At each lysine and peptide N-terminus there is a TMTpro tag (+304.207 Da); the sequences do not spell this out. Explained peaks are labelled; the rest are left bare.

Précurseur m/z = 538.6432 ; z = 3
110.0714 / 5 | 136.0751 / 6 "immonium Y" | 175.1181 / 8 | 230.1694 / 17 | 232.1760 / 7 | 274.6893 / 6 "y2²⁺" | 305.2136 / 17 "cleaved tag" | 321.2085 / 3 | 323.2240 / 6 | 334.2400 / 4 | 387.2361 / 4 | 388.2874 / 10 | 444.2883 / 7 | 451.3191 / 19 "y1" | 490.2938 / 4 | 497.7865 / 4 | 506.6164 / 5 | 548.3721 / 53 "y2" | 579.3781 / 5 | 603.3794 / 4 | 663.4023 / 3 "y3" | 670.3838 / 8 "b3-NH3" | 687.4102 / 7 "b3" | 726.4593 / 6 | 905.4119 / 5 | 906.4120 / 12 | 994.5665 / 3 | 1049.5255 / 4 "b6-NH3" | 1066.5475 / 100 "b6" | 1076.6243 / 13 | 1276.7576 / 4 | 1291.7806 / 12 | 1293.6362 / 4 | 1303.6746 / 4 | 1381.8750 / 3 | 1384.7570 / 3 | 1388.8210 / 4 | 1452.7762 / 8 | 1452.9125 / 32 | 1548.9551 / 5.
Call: RPEYTDPK (prob. 98%)
Modified residues: only the fixed ones; Formula: C60[13C]14H118N14[15N]4O21; Calculated mass: 1612.9070 Da; Precursor mass error: +0.5 ppm; Cleavages seen: 4 of 7; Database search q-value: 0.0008; Protein match: B9 domain-containing protein 1 (B9d1, Q9R1S0); Taxon: Mus musculus; Precursor neutral mass: 1612.908 Da; Residues whose order the peaks leave open: R1-E3, Y4-T5

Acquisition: Origin (species): Mus musculus. Recorded for this sample: strain: C57BL/6J; genotype: wild type; mixed in run: ages 6, 15, 24 and 30 months. Digestion of the proteins employed trypsin. Measurements were performed with Orbitrap Fusion Lumos as the instrument.